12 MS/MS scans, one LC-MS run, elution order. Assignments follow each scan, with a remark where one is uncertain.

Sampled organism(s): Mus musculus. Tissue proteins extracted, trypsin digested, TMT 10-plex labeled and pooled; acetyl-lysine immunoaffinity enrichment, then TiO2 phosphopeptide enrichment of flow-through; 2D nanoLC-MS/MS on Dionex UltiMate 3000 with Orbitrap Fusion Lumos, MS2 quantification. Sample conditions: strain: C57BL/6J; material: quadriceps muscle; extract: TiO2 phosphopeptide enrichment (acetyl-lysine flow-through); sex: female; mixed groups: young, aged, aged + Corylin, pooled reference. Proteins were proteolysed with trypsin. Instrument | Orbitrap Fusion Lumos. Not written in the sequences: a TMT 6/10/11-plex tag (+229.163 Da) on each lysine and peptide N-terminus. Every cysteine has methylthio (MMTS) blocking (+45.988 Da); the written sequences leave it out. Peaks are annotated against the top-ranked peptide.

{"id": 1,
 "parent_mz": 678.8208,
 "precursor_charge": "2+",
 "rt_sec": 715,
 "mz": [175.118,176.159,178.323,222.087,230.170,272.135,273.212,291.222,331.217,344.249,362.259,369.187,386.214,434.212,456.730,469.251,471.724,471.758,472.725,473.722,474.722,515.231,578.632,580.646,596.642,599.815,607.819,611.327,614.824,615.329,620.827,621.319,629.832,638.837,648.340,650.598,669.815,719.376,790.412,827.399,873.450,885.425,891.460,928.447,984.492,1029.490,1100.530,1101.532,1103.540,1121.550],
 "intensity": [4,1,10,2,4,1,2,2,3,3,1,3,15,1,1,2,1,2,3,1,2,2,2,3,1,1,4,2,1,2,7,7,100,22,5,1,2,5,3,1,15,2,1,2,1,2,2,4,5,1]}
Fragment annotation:
175.118 y1 +R
386.214 y3 +PN
331.217 b1 +T
648.340 b4 +TSE
719.376 b5 +A
790.412 b6 +A
272.135 y2-NH3
369.187 y3-NH3
469.251 y4-H3PO4
611.327 y6-H3PO4
827.399 y8-H3PO4
928.447 y9-H3PO4
873.450 b7-H3PO4
629.832 precursor-H3PO4++
669.815 precursor-H2O++
230.170 tag ion
Proposed sequence: TTSEAAT[Phospho]PNR
Confidence: 0.99
Mods: phosphorylation on T7; Mass error: -1.1 ppm; Organism: Mus musculus; Precursor neutral mass: 1355.627 Da

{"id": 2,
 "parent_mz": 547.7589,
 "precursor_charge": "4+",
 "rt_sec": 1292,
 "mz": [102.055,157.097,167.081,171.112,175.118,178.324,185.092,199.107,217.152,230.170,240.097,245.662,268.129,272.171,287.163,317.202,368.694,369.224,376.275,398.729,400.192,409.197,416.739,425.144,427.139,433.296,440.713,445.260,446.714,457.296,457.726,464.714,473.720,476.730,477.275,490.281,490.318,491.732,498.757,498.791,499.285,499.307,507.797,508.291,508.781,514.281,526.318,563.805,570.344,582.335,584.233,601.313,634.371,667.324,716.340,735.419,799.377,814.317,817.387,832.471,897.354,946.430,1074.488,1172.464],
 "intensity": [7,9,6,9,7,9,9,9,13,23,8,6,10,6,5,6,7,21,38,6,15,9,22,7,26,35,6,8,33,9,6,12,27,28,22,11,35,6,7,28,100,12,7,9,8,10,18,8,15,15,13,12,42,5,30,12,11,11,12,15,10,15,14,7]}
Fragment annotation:
376.275 y1 +K
433.296 y2 +G
217.152 y2++
490.318 y3 +G
245.662 y3++
634.371 y5 +SG
735.419 y6 +T
832.471 y7 +P
416.739 y7++
508.781 y9++ +PS
317.202 b1 +S
445.260 b2 +Q
814.317 b5 +S[Phospho]SD
1172.464 b8 +TEQ
563.805 y10-H2O++
514.281 b3-H3PO4
601.313 b4-H3PO4
716.340 b5-H3PO4
817.387 b6-H3PO4
897.354 b6-H2O
946.430 b7-H3PO4
1074.488 b8-H3PO4
102.055 Imm-E
230.170 tag ion
Proposed sequence: SQS[Phospho]SDTEQPSPTSGGGK
Confidence: 0.80
Alternative assignments: SQSS[Phospho]DTEQPSPTSGGGK (confidence 0.15)
Organism: Mus musculus; Precursor neutral mass: 2187.006 Da

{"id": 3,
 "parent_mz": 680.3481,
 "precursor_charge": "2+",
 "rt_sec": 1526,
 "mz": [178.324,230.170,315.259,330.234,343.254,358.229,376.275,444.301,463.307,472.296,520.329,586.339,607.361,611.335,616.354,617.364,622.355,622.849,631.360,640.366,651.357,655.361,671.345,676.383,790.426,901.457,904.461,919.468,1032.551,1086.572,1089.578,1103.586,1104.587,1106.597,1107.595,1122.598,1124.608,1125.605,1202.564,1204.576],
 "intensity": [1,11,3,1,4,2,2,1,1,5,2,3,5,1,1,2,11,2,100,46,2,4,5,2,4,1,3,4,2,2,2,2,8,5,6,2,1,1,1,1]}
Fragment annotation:
376.275 y1 +K
463.307 y2 +S
520.329 y3 +G
607.361 y4 +S
343.254 b1 +L
472.296 b2 +E
586.339 b3 +N
676.383 y5-H3PO4
790.426 y6-H3PO4
919.468 y7-H3PO4
655.361 b4-H3PO4
315.259 a1
444.301 a2
631.360 precursor-H3PO4++
671.345 precursor-H2O++
230.170 tag ion
Proposed sequence: LENS[Phospho]SGSK
Confidence: 0.98
Mods: phosphorylation on S4; Mass error: -2.4 ppm; Organism: Mus musculus; Precursor neutral mass: 1358.682 Da

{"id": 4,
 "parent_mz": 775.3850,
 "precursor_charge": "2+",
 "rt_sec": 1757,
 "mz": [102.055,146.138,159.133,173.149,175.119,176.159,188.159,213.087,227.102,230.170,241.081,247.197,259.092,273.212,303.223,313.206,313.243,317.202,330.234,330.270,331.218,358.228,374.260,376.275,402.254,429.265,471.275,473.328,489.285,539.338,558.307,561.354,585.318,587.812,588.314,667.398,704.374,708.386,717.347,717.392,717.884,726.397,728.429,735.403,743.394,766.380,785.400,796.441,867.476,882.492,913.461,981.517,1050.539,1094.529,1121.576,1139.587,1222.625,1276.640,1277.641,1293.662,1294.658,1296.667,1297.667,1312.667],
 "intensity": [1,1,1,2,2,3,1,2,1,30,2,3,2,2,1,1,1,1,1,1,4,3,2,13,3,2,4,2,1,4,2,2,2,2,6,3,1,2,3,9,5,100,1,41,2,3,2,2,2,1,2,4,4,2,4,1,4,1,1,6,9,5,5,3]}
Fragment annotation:
376.275 y1 +K
539.338 y2 +Y
667.398 y3 +Q
796.441 y4 +E
867.476 y5 +A
981.517 y6 +N
331.218 b1 +T
402.254 b2 +A
1050.539 y7-H3PO4
1121.576 y8-H3PO4
471.275 b3-H3PO4
585.318 b4-H3PO4
785.400 b6-H3PO4
913.461 b7-H3PO4
303.223 a1
374.260 a2
726.397 precursor-H3PO4++
766.380 precursor-H2O++
102.055 Imm-E
230.170 tag ion
Proposed sequence: TAS[Phospho]NAEQYK
Confidence: 0.99
Mods: phosphorylation on S3; Mass error: -2.3 ppm; Organism: Mus musculus; Precursor neutral mass: 1548.755 Da

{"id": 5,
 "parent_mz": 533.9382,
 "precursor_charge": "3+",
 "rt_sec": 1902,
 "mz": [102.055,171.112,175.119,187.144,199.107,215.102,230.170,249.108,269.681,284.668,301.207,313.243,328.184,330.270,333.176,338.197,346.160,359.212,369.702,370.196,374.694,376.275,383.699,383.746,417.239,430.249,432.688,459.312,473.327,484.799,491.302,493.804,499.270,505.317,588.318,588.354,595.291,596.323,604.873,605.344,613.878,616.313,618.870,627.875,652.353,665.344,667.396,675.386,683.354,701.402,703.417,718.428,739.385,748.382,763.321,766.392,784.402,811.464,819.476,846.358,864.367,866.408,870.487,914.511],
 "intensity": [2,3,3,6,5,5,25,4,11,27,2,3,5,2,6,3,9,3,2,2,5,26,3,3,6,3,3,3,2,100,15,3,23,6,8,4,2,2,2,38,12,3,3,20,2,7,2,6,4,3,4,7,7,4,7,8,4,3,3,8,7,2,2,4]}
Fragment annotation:
376.275 y1 +K
491.302 y2 +D
605.344 y3 +N
718.428 y4 +L
819.476 y5 +T
359.212 b1 +E
430.249 b2 +A
588.318 y3-NH3
701.402 y4-NH3
499.270 b3-H3PO4
596.323 b4-H3PO4
683.354 b5-H3PO4
763.321 b5-H2O
784.402 b6-H3PO4
864.367 b6-H2O
102.055 Imm-E
230.170 tag ion
Proposed sequence: EAS[Phospho]PSTLNDK
Confidence: 0.99
Mods: phosphorylation on S3; Mass error: -1.9 ppm; Organism: Mus musculus; Precursor neutral mass: 1598.793 Da

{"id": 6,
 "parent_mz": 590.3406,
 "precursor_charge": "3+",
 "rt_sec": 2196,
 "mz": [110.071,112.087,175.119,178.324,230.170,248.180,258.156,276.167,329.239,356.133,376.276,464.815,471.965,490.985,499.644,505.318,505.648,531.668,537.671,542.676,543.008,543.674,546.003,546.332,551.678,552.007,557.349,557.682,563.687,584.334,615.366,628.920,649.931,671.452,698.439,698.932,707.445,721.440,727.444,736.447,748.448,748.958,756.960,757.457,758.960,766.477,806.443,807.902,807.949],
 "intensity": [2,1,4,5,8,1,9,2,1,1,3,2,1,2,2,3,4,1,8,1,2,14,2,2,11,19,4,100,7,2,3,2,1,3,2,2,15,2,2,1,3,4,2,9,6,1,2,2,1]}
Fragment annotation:
175.119 y1 +R
356.133 y2 +T[Phospho]
329.239 b1 +V
464.815 b4++ +LKE
649.931 b7++ +TIR
707.445 b8++ +D
258.156 y2-H3PO4
615.366 y8-H3PO4++
698.439 b8-H2O++
698.932 b8-NH3++
748.958 b9-H3PO4++
557.682 precursor-H3PO4+++
584.334 precursor-H2O+++
112.087 Imm-R-NH3
230.170 tag ion
Proposed sequence: VLKETIRDT[Phospho]R
Confidence: 0.95
Mods: phosphorylation on T9; Mass error: -0.8 ppm; Organism: Mus musculus; Precursor neutral mass: 1768.000 Da

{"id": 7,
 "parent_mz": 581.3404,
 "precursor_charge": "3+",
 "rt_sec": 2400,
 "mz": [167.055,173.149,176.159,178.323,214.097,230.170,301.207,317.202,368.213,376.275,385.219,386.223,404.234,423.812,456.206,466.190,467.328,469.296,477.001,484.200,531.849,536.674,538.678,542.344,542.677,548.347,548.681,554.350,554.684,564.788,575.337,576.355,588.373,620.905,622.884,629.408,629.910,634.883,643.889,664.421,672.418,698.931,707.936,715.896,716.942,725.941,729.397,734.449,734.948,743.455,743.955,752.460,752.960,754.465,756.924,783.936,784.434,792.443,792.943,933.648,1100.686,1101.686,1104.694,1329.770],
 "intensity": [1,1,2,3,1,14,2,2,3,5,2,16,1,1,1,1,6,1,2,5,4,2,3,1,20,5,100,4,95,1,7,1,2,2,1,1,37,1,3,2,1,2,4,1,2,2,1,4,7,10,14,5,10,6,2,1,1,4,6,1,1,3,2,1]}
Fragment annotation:
376.275 y1 +K
423.812 y3++ +LK
933.648 y4 +S
467.328 y4++
531.849 y5++ +E
629.910 y7++ +PV
317.202 b1 +S
484.200 b2 +S[Phospho]
620.905 y7-H2O++
664.421 y8-H3PO4++
386.223 b2-H3PO4
466.190 b2-H2O
634.883 b8-H3PO4++
456.206 a2
548.681 precursor-H3PO4+++
575.337 precursor-H2O+++
230.170 tag ion
Proposed sequence: SS[Phospho]PVESLKK
Confidence: 0.99
Mods: phosphorylation on S2; Mass error: -0.1 ppm; Organism: Mus musculus; Precursor neutral mass: 1740.999 Da

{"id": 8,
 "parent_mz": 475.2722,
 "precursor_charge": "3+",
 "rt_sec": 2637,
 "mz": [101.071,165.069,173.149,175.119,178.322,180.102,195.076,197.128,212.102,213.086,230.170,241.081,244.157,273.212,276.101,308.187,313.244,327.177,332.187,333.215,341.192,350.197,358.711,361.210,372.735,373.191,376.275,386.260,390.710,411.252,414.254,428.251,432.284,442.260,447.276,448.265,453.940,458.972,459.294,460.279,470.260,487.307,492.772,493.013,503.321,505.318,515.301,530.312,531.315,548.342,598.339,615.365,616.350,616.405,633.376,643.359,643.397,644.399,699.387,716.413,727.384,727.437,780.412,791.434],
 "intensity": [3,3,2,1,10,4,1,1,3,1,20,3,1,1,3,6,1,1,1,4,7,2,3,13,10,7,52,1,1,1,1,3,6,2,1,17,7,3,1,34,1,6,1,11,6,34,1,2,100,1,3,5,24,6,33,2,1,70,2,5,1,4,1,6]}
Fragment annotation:
376.275 y1 +K
505.318 y2 +E
633.376 y3 +Q
780.412 y4 +M[Oxidation]
390.710 y4++
361.210 b1 +M
460.279 b2 +V
531.315 b3 +A
644.399 b4 +L
791.434 b5 +M[Oxidation]
487.307 y2-H2O
244.157 y2-H2O++
615.365 y3-H2O
616.350 y3-NH3
308.187 y3-H2O++
716.413 y4-CH4SO
358.711 y4-CH4SO++
727.437 b5-CH4SO
333.215 a1
432.284 a2
503.321 a3
616.405 a4
453.940 precursor-CH4SO+++
276.101 internal M[Oxidation]Q
101.071 Imm-Q
230.170 tag ion
Proposed sequence: MVALM[Oxidation]QEK
Confidence: 0.99
Mods: oxidation on M5; Mass error: -2.3 ppm; Precursor neutral mass: 1422.795 Da

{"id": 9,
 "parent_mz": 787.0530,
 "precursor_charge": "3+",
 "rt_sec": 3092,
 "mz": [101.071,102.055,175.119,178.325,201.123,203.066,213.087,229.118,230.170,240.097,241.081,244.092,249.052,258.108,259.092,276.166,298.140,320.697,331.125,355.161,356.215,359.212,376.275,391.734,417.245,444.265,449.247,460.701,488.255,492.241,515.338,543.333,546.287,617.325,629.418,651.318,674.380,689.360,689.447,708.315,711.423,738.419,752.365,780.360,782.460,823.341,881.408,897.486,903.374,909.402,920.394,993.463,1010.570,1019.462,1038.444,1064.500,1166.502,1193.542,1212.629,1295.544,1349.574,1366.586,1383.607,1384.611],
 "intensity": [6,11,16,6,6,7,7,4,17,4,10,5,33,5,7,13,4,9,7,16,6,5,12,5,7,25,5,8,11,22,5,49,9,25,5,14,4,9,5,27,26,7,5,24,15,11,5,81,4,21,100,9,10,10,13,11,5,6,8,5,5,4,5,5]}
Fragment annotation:
175.119 y1 +R
276.166 y2 +T
492.241 y4 +SE
708.315 y6 +TD
823.341 y7 +D
920.394 y8 +P
460.701 y8++
1019.462 y9 +V
1349.574 y12 +SDQ
444.265 b2 +VD
543.333 b3 +V
711.423 b5 +PA
782.460 b6 +A
897.486 b7 +D
1010.570 b8 +L
1212.629 b10 +SD
903.374 y8-NH3
515.338 a3
201.123 internal LS
203.066 internal SD
213.087 internal PD
229.118 internal DL
244.092 internal DQ
258.108 internal AAD
331.125 internal SDQ
355.161 internal PAAD
101.071 Imm-Q
102.055 Imm-E
230.170 tag ion
Proposed sequence: VDVPAADLSDQVPDTDSETR
Confidence: 0.99
Mods: only the fixed ones; Mass error: -0.8 ppm; Organism: Mus musculus; Precursor neutral mass: 2358.137 Da

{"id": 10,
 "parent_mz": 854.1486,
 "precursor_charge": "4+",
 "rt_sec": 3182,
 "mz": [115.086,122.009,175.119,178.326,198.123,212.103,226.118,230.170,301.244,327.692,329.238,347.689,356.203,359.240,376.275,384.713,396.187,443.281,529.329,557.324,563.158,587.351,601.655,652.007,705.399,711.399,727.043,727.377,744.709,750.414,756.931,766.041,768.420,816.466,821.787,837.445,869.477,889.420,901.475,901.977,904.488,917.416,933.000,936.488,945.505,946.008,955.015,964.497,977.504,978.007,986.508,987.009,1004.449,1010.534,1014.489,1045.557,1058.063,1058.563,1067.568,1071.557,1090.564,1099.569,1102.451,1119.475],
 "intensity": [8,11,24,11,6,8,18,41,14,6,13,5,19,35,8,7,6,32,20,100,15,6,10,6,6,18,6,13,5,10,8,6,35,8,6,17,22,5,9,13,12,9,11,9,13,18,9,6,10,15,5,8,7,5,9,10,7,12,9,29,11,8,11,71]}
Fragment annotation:
175.119 y1 +R
359.240 y3 +AI
587.351 y5 +LD
750.414 y6 +Y
837.445 y7 +S
1071.557 y9 +PH
901.475 y13++
329.238 b1 +V
443.281 b2 +N
557.324 b3 +N
711.399 b5 +PG
768.420 b6 +G
917.416 b7 +C
1004.449 b8 +S
1119.475 b9 +D
869.477 y13-CH4SO++
986.508 y15-H3PO4++
1102.451 b9-NH3
301.244 a1
529.329 a3
889.420 a7
198.123 internal PQ-CO
212.103 internal NP
226.118 internal PQ
563.158 internal PGGCSD
230.170 tag ion
901.977 y13++ isotope
987.009 y15-H3PO4++ isotope
Proposed sequence: VNNPGGCSDPQTS[Phospho]PEM[Oxidation]KPHSYLDAIR
Confidence: 0.85
Alternative assignments: VNNPGGCSDPQT[Phospho]SPEM[Oxidation]KPHSYLDAIR (confidence 0.15)
Mods: phosphorylation on S13 and oxidation on M16; Mass error: -0.1 ppm; Organism: Mus musculus; Precursor neutral mass: 3412.565 Da

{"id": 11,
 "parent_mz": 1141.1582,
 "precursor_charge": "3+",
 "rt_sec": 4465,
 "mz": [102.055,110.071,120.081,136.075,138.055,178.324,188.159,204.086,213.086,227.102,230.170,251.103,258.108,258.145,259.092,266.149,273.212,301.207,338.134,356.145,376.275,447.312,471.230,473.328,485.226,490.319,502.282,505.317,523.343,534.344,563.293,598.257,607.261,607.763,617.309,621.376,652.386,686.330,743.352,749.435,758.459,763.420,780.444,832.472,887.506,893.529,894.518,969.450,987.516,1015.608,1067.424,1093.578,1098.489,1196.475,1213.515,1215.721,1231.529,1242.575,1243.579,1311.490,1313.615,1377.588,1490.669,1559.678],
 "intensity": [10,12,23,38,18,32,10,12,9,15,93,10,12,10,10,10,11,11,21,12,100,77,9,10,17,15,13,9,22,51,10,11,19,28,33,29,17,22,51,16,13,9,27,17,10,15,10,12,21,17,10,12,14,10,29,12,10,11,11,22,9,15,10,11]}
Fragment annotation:
376.275 y1 +K
447.312 y2 +A
534.344 y3 +S
621.376 y4 +S
749.435 y5 +Q
502.282 b4
617.309 b5 +D
1067.424 b9
1196.475 b10 +E
1311.490 b11 +D
832.472 y6-CH4SO
1093.578 y8-CH4SO
1242.575 y9-CH4SO
1313.615 y10-CH4SO
1559.678 y12-H2O
686.330 b6-H3PO4
743.352 b7-H3PO4
969.450 b9-H3PO4
1098.489 b10-H3PO4
1213.515 b11-H3PO4
227.102 internal PE
258.108 internal GAE
258.145 internal SLG
259.092 internal EE
338.134 internal PEE-H2O
356.145 internal PEE
102.055 Imm-E
120.081 Imm-F
136.075 Imm-Y
230.170 tag ion
1243.579 y9-CH4SO isotope
Proposed sequence: GTGGDS[Phospho]GPEEDYLSLGAEACNFM[Oxidation]QSSAK
Confidence: 0.90
Mods: phosphorylation on S6 and oxidation on M23; Mass error: -2.2 ppm; Organism: Mus musculus; Precursor neutral mass: 3420.453 Da

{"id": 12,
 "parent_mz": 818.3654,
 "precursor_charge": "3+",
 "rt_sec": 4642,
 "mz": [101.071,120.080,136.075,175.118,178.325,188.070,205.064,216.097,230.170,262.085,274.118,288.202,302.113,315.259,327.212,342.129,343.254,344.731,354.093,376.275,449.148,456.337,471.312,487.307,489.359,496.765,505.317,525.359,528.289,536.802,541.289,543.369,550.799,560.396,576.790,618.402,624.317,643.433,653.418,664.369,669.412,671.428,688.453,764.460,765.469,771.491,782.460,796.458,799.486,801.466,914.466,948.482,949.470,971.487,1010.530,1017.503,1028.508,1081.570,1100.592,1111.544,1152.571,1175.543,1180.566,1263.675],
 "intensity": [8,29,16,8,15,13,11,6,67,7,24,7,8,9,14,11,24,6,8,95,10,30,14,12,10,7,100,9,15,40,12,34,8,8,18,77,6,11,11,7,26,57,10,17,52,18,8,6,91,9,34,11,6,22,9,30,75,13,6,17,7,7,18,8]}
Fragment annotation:
376.275 y1 +K
505.317 y2 +E
618.402 y3 +L
765.469 y4 +F
914.466 y5 +C
971.487 y6 +G
1028.508 y7 +G
1175.543 y8 +M[Oxidation]
343.254 b1 +L
456.337 b2 +L
543.369 b3 +S
671.428 b4 +Q
799.486 b5 +Q
948.482 b6 +C
487.307 y2-H2O
1111.544 y8-CH4SO
525.359 b3-H2O
653.418 b4-H2O
782.460 b5-NH3
1017.503 b7-H3PO4
1180.566 b8-H3PO4
315.259 a1
643.433 a4
771.491 a5
205.064 internal M[Oxidation]G
216.097 internal SQ
262.085 internal M[Oxidation]GG
354.093 internal GCF
101.071 Imm-Q
120.080 Imm-F
136.075 Imm-Y
230.170 tag ion
Proposed sequence: LLSQQCS[Phospho]YM[Oxidation]GGCFLEK
Confidence: 0.98
Mods: phosphorylation on S7 and oxidation on M9; Mass error: -1.3 ppm; Organism: Mus musculus; Precursor neutral mass: 2452.074 Da